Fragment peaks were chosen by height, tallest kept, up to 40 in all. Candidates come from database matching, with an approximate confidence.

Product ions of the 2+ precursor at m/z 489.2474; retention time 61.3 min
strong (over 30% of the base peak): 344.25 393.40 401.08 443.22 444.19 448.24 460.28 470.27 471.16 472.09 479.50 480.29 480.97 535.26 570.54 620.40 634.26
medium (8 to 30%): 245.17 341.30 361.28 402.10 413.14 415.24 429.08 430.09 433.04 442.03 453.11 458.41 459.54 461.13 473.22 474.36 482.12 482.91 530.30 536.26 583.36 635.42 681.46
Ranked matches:
1) (ac)-AMVVSSWR	99%
Mods: acetylation on the N-terminus
Monoisotopic mass: 976.4800 Da
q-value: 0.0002
Protein's organism: Homo sapiens
Neutral mass: 976.480 Da
Fragment ions:
245.17 b2
344.25 b3
361.28 y2
415.24 a4
443.22 b4
444.19 b4 isotope
448.24 y3
480.29 p-H2O(2+)
530.30 b5
535.26 y4
536.26 y4 isotope
634.26 y5
635.42 y5 isotope

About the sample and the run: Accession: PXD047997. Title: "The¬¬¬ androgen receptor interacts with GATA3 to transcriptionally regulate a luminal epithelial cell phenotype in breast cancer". Sample organism: Homo sapiens. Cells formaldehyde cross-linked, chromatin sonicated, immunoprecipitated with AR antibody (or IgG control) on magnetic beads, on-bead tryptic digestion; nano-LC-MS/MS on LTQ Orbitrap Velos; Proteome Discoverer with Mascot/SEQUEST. Sample details: material: breast cancer cell line chromatin; extract: chromatin immunoprecipitation (RIME). The proteins had been digested by trypsin. Mass spectrometer: LTQ Orbitrap Velos. Fragmentation method: CID. Expect fragment mass errors of up to 0.5 m/z.